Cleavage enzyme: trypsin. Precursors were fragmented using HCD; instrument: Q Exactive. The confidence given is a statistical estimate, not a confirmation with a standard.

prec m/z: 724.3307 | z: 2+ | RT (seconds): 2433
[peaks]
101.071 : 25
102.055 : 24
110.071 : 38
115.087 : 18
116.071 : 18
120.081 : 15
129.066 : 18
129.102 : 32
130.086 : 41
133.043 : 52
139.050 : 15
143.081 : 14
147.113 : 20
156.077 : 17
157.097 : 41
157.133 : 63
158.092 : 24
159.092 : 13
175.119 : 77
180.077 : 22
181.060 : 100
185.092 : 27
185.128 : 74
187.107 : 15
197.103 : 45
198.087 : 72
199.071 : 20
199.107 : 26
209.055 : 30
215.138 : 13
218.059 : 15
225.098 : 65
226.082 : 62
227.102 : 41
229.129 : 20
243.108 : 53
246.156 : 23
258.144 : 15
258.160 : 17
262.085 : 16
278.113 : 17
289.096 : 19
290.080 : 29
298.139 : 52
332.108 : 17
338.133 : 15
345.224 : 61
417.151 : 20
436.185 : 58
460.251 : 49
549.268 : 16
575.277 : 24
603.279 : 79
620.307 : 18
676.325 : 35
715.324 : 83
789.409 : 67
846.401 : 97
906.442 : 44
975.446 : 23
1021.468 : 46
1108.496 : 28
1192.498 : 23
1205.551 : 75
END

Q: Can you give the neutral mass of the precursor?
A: Subtract 1.00728 from the m/z and multiply the result by 2: 1446.647 Da.

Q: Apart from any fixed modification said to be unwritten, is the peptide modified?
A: Yes. Modification(s): carbamidomethylation on C5 and carbamidomethylation on C11.

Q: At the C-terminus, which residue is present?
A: It is lysine (K).

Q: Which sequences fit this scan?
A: LAAGC[+57.0215]EPEAIC[+57.0215]EK
Match confidence: confident, 99%

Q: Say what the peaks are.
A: 102.055 -> E immonium; 129.102 -> y1-H2O; 130.086 -> y1-NH3; 133.043 -> C(cam) immonium; 147.113 -> y1; 157.133 -> a2; 185.128 -> b2; 258.144 -> y2-H2O; 289.096 -> internal-AGC[+57.0215]; 298.139 -> internal-PEA; 436.185 -> y3; 549.268 -> y4; 603.279 -> y5-NH3; 620.307 -> y5; 715.324 -> precursor-H2O²⁺; 846.401 -> y7; 975.446 -> y8; 1192.498 -> y10

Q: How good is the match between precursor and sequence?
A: Since the calculated m/z is 724.3314, the error works out to -1.0 ppm.

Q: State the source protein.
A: protein-serine/threonine phosphatase (bma-ppm-2, A0A1U7F471), residues 247 to 259.

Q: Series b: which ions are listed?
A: b2.